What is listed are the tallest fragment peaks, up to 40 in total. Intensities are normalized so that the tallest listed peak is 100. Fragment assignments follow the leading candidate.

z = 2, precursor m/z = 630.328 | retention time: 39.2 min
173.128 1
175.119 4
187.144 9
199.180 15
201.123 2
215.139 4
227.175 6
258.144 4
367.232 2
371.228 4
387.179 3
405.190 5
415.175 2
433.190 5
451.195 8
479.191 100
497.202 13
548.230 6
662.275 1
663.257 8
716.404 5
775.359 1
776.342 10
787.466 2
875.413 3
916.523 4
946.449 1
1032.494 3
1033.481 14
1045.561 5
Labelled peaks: 175.119 y1 +R | 548.230 y4 +DEQ[Deamidated] | 663.257 y5 +N[Deamidated] | 776.342 y6 +L | 875.413 y7 +V | 946.449 y8 +A | 1033.481 y9 +S | 227.175 b2 +II | 367.232 b4-H2O | 199.180 a2 | 258.144 int SAV | 371.228 int ISAV
Candidate: IISAVLN[Deamidated]DEQ[Deamidated]R
Estimated confidence: 0.98
Molecular formula: C53H90N14O21; Intensity explained: 31%; Bonds covered: 7 of 10; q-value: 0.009; Stretches of unproven order: D8-Q10

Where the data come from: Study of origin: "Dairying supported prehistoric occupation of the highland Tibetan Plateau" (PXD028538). The protein sample was treated with trypsin for digestion. The spectra were recorded on Q Exactive.